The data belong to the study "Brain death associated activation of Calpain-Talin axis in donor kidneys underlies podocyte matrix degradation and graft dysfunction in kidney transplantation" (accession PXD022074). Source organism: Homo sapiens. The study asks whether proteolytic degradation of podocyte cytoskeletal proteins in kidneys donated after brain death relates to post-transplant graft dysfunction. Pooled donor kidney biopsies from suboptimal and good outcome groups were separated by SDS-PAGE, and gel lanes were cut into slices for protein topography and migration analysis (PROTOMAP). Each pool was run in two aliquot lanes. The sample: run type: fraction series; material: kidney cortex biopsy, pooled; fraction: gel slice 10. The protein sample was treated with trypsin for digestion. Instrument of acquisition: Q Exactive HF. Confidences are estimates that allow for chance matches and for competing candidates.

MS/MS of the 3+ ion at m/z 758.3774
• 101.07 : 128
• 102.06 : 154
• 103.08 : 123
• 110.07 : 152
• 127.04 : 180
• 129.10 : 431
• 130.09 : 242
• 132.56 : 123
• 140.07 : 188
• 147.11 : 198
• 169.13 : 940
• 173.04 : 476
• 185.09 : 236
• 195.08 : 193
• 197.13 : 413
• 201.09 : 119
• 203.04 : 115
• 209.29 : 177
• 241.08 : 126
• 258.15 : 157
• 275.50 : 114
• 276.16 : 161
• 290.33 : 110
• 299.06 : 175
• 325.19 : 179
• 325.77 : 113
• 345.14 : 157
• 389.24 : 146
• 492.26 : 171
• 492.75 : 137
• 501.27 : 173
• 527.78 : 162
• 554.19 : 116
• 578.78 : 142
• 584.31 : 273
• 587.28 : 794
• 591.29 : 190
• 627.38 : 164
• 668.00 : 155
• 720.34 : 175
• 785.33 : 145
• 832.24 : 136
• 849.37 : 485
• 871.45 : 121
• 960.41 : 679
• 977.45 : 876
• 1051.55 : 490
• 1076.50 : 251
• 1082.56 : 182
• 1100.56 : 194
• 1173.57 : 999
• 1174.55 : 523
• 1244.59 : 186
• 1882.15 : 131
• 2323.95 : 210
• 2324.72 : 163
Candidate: ETDQKKEAVAPVQEESDLEK
Confidence: 0.99
Also possible: n/a
Calculated monoisotopic mass: 2272.1071 Da
Mass error: +1.5 ppm
Explained intensity: 59%
From protein: Cytoplasmic dynein 1 intermediate chain 2 (DYNC1I2, Q13409)
Organism: Homo sapiens
Fragment ions: 101.07 immonium Q, 102.06 a1, 129.10 y1-H2O, 130.09 y1-NH3, 147.11 y1, 169.13 PV-CO internal, 197.13 PV internal, 201.09 EA internal, 258.15 y2-H2O, 276.16 y2, 325.19 PVQ internal, 345.14 TDQ internal, 389.24 y3, 578.78 y10-NH3++, 587.28 y10++, 591.29 y5, 720.34 y6, 849.37 y7, 960.41 y8-NH3, 977.45 y8, 1076.50 y9, 1082.56 b10-H2O, 1100.56 b10, 1173.57 y10, 1244.59 y11